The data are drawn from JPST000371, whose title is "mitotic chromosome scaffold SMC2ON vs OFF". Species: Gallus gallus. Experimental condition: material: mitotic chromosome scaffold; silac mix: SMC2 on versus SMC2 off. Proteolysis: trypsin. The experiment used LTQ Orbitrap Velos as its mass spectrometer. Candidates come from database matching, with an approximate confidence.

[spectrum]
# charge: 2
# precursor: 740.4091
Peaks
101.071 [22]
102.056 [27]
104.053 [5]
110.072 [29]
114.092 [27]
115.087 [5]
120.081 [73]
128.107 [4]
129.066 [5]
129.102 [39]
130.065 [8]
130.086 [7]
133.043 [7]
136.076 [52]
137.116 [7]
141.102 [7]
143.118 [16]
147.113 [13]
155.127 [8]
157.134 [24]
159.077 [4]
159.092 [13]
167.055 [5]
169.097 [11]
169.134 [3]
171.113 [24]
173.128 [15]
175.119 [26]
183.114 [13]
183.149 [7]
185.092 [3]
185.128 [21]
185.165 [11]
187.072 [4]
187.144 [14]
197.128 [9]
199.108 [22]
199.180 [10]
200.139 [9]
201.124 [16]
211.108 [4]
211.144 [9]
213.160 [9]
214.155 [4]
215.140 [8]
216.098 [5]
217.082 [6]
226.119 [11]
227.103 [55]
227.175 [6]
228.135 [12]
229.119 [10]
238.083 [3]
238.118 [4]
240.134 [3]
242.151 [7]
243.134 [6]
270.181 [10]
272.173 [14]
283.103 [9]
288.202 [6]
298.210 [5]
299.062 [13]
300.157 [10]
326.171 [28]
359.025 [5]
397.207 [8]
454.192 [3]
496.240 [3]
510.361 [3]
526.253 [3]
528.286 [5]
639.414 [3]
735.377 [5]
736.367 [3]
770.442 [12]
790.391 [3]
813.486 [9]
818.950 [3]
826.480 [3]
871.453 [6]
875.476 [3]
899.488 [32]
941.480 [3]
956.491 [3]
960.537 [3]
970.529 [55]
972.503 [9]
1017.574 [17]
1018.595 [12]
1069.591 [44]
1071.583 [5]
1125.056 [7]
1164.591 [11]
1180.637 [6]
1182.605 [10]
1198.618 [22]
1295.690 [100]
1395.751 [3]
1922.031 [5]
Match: ALPEVAEMEVLR(+10)L
Confidence: confident
Chemical formula: C59[13C]6H112N12[15N]4O20S; Explained intensity: 35%; Backbone bonds with an ion: 9 of 12; Source protein: Cytoskeleton associated protein 2 like (CKAP2L, A0A8V0Z799); Protein's organism: Gallus gallus; Observed mass: 1478.804 Da; Order taken from the database: A1-L2, V10-L11, R12-L13
Peak identities: 298.210 y2 +R(+10)L, 510.361 y4 +VL, 639.414 y5 +E, 770.442 y6 +M, 899.488 y7 +E, 970.529 y8 +A, 1069.591 y9 +V, 1198.618 y10 +E, 1295.690 y11 +P, 185.128 b2 +AL, 1182.605 b11, 114.092 y1-H2O, 1180.637 y10-H2O, 1164.591 b11-H2O, 157.134 a2, 300.157 EVA internal, 326.171 PEV internal, 397.207 PEVA internal, 526.253 PEVAE internal, 102.056 immonium E, 104.053 immonium M